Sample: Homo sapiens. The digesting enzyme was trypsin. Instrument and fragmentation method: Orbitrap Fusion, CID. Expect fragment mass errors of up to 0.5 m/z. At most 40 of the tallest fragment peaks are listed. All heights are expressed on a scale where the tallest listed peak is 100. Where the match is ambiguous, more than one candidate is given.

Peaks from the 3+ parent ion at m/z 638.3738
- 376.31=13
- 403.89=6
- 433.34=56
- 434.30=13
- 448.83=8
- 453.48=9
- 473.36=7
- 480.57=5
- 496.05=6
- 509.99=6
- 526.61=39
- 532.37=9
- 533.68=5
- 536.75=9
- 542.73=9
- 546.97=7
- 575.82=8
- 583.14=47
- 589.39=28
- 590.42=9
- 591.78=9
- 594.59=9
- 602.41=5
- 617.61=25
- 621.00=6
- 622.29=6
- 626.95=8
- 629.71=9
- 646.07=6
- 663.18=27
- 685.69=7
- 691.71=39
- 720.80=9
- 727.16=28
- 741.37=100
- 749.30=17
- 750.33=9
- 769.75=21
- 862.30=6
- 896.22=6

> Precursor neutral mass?
In daltons, 1912.100, from (m/z − 1.00728) × 3.

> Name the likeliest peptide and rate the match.
1) [TMT6plex]-HLSLGSVQLC[Carbamidomethyl]GVGK[TMT6plex] (near certain)

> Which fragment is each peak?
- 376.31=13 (y1)
- 403.89=6 (?)
- 433.34=56 (y2)
- 434.30=13 (y2+i)
- 448.83=8 (?)
- 453.48=9 (b7-H2O^2)
- 473.36=7 (?)
- 480.57=5 (?)
- 496.05=6 (y7^2)
- 509.99=6 (?)
- 526.61=39 (b8^2)
- 532.37=9 (y3)
- 533.68=5 (?)
- 536.75=9 (?)
- 542.73=9 (?)
- 546.97=7 (?)
- 575.82=8 (?)
- 583.14=47 (b9^2)
- 589.39=28 (y4)
- 590.42=9 (y4+i)
- 591.78=9 (?)
- 594.59=9 (?)
- 602.41=5 (?)
- 617.61=25 (y10^2)
- 621.00=6 (?)
- 622.29=6 (?)
- 626.95=8 (?)
- 629.71=9 (?)
- 646.07=6 (?)
- 663.18=27 (b10^2)
- 685.69=7 (?)
- 691.71=39 (b11^2)
- 720.80=9 (?)
- 727.16=28 (?)
- 741.37=100 (b12^2)
- 749.30=17 (y5)
- 750.33=9 (y5+i)
- 769.75=21 (b13^2)
- 862.30=6 (?)
- 896.22=6 (?)

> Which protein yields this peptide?
Glycogen debranching enzyme (AGL, P35573), residues 1039 to 1052.

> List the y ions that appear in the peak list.
y1, y2, y3, y4, y5, y7 and y10.

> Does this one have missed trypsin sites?
Zero.